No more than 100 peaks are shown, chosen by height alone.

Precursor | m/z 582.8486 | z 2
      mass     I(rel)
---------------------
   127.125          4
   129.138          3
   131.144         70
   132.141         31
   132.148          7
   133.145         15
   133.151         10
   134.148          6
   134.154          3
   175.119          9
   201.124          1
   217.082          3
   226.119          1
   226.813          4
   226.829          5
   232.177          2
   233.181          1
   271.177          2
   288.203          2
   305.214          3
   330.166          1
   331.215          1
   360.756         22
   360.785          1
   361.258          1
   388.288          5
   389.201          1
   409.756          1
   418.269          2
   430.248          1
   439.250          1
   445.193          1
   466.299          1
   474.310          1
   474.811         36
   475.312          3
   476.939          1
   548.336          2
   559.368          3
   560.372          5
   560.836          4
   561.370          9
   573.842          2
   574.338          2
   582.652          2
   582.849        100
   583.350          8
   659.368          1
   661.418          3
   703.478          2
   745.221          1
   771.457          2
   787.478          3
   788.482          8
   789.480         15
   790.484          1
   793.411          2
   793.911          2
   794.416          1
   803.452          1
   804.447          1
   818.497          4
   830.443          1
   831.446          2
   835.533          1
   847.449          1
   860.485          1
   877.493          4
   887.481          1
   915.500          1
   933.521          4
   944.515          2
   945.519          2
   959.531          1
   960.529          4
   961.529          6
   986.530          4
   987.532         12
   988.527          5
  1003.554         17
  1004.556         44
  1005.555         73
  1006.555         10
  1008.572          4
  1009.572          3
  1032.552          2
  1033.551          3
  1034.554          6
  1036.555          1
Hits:
1. TDIDK[TMTpro]IR | 0.90
PTMs: a TMTpro tag on K5
Mass error: -0.7 ppm
Matched intensity: 52%
Bond coverage: 5 of 6
Observed mass: 1163.683 Da
Assignments: 127.125: tag reporter; 129.138: tag reporter; 131.144: tag reporter; 132.141: tag reporter; 132.148: tag reporter; 133.145: tag reporter; 133.151: tag reporter; 134.148: tag reporter; 134.154: tag reporter; 175.119: y_1; 217.082: b_2; 271.177: y_2-NH3; 288.203: y_2; 305.214: intact tag; 330.166: b_3; 409.756: y_4-NH3++; 418.269: y_4++; 430.248: b_5-H2O++; 439.250: b_5++; 445.193: b_4; 466.299: y_5-NH3++; 474.811: y_5++; 475.312: y_5++ 13C; 573.842: p-H2O++; 582.849: p++; 583.350: p++ 13C; 661.418: internal IDK[TMTpro]; 703.478: y_3-NH3; 818.497: y_4-NH3; 835.533: y_4; 877.493: b_5

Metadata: Cleaved with trypsin. Note that the instrument was Orbitrap Fusion Lumos.